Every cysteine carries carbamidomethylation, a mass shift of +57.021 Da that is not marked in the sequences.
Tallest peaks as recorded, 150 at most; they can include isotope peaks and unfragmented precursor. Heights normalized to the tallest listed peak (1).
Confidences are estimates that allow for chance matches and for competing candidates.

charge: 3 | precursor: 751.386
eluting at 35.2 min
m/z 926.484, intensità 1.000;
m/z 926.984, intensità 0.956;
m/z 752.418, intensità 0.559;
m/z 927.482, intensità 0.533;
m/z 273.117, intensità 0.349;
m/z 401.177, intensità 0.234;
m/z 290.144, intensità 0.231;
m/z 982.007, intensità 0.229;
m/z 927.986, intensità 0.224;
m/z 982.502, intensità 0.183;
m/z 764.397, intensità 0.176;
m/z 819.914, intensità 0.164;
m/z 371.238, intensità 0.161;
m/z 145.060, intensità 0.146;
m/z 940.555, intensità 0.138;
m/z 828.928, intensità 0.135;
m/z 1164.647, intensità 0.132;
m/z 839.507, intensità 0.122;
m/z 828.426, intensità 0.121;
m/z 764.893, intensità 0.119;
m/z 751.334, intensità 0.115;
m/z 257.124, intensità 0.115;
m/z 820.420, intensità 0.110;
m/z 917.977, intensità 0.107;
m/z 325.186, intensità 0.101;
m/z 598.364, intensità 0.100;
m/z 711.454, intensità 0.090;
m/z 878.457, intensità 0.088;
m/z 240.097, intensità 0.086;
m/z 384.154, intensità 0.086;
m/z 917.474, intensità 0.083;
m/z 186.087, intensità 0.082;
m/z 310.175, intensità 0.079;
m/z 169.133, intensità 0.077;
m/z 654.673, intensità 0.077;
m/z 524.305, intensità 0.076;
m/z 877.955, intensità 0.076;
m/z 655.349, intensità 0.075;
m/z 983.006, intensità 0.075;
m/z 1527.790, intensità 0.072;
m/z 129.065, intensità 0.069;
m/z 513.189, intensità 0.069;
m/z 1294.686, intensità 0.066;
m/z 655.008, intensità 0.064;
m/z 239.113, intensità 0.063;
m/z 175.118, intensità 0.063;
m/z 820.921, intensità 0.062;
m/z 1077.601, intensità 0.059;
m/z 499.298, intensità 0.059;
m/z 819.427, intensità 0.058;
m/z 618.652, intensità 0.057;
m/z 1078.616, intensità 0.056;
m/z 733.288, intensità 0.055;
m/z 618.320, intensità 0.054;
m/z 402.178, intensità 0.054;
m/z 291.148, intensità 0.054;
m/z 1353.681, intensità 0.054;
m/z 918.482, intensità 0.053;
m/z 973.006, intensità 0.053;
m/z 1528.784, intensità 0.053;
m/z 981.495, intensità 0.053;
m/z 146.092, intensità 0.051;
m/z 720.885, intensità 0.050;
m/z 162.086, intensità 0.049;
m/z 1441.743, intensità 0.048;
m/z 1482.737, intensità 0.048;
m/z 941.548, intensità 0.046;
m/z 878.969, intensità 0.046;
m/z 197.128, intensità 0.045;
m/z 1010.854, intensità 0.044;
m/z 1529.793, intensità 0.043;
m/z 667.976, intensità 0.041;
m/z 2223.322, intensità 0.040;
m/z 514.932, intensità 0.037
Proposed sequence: SGQQPVQSFESHTQIVQPVR (very strong, 99%)
PTMs: none
Calculated mass: 2251.1345 Da
Bonds covered: 16 of 19
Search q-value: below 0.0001
Protein's organism: Caenorhabditis elegans
Measured neutral mass: 2251.136 Da
Ion assignments: 145.060 = b2 | 169.133 = PV-CO internal | 175.118 = y1 | 186.087 = GQ internal | 197.128 = PV internal | 239.113 = HT internal | 257.124 = QQ internal | 273.117 = b3 | 325.186 = QPV internal | 371.238 = y3 | 384.154 = b4-NH3 | 401.177 = b4 | 402.178 = b4 M+1 | 499.298 = y4 | 598.364 = y5 | 711.454 = y6 | 720.885 = y12++ | 764.397 = y13++ | 764.893 = y13++ M+1 | 819.427 = y14-H2O++ | 819.914 = y14-NH3++ | 820.420 = y14-NH3++ M+1 | 820.921 = y14-NH3++ M+2 | 828.426 = y14++ | 828.928 = y14++ M+1 | 839.507 = y7 | 877.955 = y15++ | 878.457 = y15++ M+1 | 917.474 = y16-H2O++ | 917.977 = y16-NH3++ | 918.482 = y16-NH3++ M+1 | 926.484 = y16++ | 926.984 = y16++ M+1 | 927.482 = y16++ M+2 | 927.986 = y16++ M+3 | 940.555 = y8 | 982.007 = y17-NH3++ | 982.502 = y17-NH3++ M+1 | 983.006 = y17-NH3++ M+2 | 1077.601 = y9 | 1164.647 = y10 | 1527.790 = y13 | 1528.784 = y13 M+1 | 1529.793 = y13 M+2

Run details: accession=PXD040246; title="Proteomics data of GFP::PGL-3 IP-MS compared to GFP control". Source organism: Caenorhabditis elegans. The proteins were cleaved with trypsin. Acquisition details: instrument Orbitrap Exploris 480, fragmentation HCD.